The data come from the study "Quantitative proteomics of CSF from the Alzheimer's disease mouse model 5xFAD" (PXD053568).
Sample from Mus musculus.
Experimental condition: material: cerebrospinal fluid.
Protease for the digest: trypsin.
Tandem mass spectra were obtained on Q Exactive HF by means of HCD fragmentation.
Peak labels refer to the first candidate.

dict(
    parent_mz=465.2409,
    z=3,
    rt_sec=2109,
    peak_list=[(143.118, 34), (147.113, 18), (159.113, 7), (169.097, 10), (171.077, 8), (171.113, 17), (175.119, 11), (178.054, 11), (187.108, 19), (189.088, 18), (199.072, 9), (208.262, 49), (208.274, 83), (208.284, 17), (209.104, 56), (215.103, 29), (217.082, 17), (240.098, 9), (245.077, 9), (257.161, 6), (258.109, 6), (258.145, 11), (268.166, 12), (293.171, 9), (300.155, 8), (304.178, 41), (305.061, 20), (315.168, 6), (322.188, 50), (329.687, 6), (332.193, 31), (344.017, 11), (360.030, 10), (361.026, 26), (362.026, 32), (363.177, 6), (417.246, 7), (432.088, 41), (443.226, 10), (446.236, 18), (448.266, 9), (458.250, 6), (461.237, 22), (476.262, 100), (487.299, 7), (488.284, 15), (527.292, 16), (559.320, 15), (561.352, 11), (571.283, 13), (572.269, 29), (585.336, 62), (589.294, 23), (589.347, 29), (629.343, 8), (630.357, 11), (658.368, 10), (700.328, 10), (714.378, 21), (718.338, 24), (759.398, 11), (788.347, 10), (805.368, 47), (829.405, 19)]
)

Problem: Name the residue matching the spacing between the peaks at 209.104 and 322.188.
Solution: For a gap of 113.084, the match is leucine or isoleucine (L/I), with residue mass 113.084.

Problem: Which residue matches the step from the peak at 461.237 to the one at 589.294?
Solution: Gap 128.057: glutamine (Q), residue mass 128.059.

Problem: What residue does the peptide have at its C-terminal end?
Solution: Residue: lysine (K).

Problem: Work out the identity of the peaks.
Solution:
y1	147.11
y3	332.19
y4	461.24
y5	589.29
y6	718.34
y7	805.37
b2	209.10
b3	322.19
b5	476.26
b6	589.35
y2-H2O	257.16
y2-NH3	258.15
y3-NH3	315.17
y4-H2O	443.23
y5-H2O	571.28
y5-NH3	572.27
y6-H2O	700.33
y7-NH3	788.35
b3-H2O	304.18
b5-H2O	458.25
b7-H2O	658.37
b7-H2O++	329.69
a5	448.27
a6	561.35
int(GL-CO)	143.12
int(GL)	171.11
int(SE-CO)	189.09
int(SE-H2O)	199.07
int(SE)	217.08
int(EQ-H2O)	240.10
int(EQ)	258.11
int(LPG)	268.17

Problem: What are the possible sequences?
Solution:
1. HALPGLSEQEGQK 99%